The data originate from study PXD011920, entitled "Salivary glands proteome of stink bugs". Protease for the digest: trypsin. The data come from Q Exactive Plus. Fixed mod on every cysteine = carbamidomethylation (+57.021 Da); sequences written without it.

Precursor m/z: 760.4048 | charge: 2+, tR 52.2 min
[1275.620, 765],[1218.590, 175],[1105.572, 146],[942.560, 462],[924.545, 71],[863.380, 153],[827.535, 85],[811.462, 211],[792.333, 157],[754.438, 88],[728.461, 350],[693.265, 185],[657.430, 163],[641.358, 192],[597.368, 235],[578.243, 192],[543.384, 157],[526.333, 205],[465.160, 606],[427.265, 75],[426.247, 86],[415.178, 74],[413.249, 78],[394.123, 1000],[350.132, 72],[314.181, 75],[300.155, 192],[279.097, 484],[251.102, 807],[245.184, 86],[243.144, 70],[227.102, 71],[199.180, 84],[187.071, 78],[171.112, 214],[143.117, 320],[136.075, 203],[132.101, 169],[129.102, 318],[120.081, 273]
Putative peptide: DYDALDVANKIGII
Confidence: secure, 99%
Chemical formula: C68H110N16O23 | Mass error: +1.4 ppm | Share of listed intensity explained: 80% | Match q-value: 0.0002 | Residues the ladder does not order: D1-Y2, K10-I11
Assignments:
394.123: b3
251.102: a2
1275.620: b12
465.160: b4
279.097: b2
942.560: y9
728.461: y7
143.117: int VA-CO
171.112: int VA
136.075: immonium Y
300.155: int DAL
578.243: b5
693.265: b6
1218.590: b11
132.101: y1
657.430: y6
792.333: b7
543.384: y5
863.380: b8
245.184: y2
827.535: y8
187.071: int DA
413.249: int VANK
427.265: int ANKI
314.181: int ANK
415.178: int DALD
350.132: int YDA
924.545: y9-H2O
243.144: int NK